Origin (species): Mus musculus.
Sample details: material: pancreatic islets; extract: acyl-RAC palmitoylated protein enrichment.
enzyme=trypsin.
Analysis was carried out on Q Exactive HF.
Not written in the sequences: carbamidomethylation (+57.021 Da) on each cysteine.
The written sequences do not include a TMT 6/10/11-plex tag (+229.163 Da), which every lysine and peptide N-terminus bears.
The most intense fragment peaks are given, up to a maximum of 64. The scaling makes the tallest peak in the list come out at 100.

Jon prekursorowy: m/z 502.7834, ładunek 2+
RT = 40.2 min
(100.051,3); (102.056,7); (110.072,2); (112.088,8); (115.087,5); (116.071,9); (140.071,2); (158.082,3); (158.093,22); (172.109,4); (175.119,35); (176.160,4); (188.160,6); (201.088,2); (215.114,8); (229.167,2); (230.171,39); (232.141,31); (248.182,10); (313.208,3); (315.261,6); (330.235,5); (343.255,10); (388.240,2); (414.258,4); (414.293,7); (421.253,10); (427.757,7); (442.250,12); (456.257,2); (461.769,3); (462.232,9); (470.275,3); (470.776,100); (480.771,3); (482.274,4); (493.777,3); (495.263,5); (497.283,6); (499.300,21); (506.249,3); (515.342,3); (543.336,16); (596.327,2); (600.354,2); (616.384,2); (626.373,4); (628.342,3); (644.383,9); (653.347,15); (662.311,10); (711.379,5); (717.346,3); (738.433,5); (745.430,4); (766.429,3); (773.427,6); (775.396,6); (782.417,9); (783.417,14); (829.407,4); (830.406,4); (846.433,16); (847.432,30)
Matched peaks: 175.119 (y(1)+ +R); 232.141 (y(2)+ +G); 462.232 (y(4)+ +TE); 662.311 (y(6)+ +AE); 343.255 (b(1)+ +L); 414.293 (b(2)+ +A); 543.336 (b(3)+ +E); 644.383 (b(4)+ +T); 773.427 (b(5)+ +E); 158.093 (y(1)-NH3+); 215.114 (y(2)-NH3+); 626.373 (b(4)-H2O+); 315.261 (a(1)+); 515.342 (a(3)+); 616.384 (a(4)+); 745.430 (a(5)+); 493.777 (prec-H2O++); 102.056 (imm(E)); 112.088 (imm(R-NH3)); 230.171 (whole tag)
Likeliest peptide: LAETEGR - 98%
Elemental formula: C39[13C]4H74N11[15N]O15
Calculated mass: 1003.5501 Da
Precursor error: +2.1 ppm
Explained intensity: 39%
Cleavages seen: 6 of 6
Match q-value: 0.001
Observed mass: 1003.552 Da
Order not fixed by the main ion series: none